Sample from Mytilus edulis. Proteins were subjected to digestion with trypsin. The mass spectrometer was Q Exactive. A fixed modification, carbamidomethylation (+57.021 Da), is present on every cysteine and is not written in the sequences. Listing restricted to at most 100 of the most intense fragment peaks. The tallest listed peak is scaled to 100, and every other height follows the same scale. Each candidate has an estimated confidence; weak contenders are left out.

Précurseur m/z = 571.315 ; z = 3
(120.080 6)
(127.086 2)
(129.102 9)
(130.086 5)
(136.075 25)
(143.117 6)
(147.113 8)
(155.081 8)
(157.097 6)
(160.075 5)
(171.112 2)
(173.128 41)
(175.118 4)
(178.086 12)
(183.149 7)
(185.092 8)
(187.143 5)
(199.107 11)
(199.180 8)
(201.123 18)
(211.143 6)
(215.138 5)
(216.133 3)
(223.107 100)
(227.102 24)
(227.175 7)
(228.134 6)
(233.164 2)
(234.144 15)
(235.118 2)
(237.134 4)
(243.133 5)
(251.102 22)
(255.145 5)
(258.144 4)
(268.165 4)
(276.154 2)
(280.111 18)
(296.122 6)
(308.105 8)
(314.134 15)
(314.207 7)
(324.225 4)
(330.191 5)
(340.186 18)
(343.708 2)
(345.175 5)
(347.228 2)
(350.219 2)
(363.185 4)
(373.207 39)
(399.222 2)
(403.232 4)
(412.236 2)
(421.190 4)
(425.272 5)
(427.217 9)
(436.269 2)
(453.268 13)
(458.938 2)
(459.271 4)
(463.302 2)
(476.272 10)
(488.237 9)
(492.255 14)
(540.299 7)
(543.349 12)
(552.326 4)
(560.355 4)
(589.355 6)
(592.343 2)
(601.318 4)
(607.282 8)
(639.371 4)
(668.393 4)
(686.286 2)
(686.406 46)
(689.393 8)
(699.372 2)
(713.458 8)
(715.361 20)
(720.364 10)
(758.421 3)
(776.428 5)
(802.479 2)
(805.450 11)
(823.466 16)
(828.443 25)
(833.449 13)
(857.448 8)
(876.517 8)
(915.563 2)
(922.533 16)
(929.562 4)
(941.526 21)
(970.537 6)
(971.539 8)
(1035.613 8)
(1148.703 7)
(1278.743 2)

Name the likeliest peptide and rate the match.
SYSPELIVHPILESK, probability 99%

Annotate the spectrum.
- a2, 223.11
- y6, 686.41
- immonium Y, 136.08
- b2, 251.10
- PEL internal, 340.19
- y8, 922.53
- y7, 823.47
- SPE internal, 314.13
- y2, 234.14
- PELI internal, 453.27
- y7-H2O, 805.45
- y4, 476.27
- SPEL internal, 427.22
- y1-H2O, 129.10
- PELIVH internal, 689.39
- y9, 1035.61
- y1, 147.11
- PILES internal, 540.30
- y10, 1148.70
- y5, 589.36
- SPE-H2O internal, 296.12
- y1-NH3, 130.09
- y3-H2O, 345.18
- y11++, 639.37
- PIL internal, 324.23
- y6-H2O, 668.39
- y7-H2O++, 403.23
- y3, 363.19
- y2-H2O, 216.13
- y12+++, 458.94
- y7++, 412.24
- LIVH internal, 463.30
- y6++, 343.71
- IVH internal, 350.22
Another precursor seems to contribute: SIILNLDPEK [z=2] - b2 201.12, y2 276.15, b3 314.21, y3 373.21, y4 488.24, y5 601.32, y6 715.36, y7 828.44, y8 941.53